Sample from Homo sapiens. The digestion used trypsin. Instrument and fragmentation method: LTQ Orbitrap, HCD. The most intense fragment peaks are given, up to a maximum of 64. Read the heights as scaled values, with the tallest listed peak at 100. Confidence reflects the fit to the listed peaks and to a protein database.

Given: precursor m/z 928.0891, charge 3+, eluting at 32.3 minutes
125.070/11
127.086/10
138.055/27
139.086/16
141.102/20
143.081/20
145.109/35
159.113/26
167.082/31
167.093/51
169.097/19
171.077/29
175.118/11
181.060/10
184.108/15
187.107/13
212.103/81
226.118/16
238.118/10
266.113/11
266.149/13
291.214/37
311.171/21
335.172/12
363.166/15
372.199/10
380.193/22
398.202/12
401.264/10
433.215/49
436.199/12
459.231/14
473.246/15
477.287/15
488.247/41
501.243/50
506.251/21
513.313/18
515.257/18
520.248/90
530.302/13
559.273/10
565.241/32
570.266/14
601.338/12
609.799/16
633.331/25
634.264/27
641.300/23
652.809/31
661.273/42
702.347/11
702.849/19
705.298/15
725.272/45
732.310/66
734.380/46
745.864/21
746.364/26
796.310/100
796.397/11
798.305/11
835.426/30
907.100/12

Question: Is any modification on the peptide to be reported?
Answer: Yes, the peptide carries an iTRAQ 4-plex tag on the N-terminus, oxidation on M1, carbamidomethylation on C5 and carbamidomethylation on H17.

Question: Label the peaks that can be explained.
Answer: b6 = 796.310 | y6 = 520.248 | b6-CH4SO = 732.310 | b4-CH4SO = 501.243 | y5 = 433.215 | y8 = 734.380 | b5 = 725.272 | b5-CH4SO = 661.273 | whole tag = 145.109 | b4 = 565.241 | y13 2+ = 652.809 | y9 = 835.426 | y15 2+ iso1 = 746.364 | y7 = 633.331 | y10-H2O 2+ = 506.251 | y15 2+ = 745.864 | internal PNV = 311.171 | y10 2+ = 515.257 | b3 = 436.199 | internal PNVS = 398.202 | y14 2+ = 702.347 | y1 = 175.118 | b3-CH4SO = 372.199

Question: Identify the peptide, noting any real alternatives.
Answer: [+144.1021]-M[+15.9949]SGEC[+57.0215]APNVSVSVSTSH[+57.0215]TTISGGGSR
Est. probability: 90%

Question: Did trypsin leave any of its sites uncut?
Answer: No.

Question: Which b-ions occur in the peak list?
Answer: b3, b4, b5 and b6.

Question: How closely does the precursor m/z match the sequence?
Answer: Expected m/z 928.0999; deviation -11.7 ppm.

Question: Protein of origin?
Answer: Keratin, type II cytoskeletal 1 (KRT1, P04264), residues 493 to 518.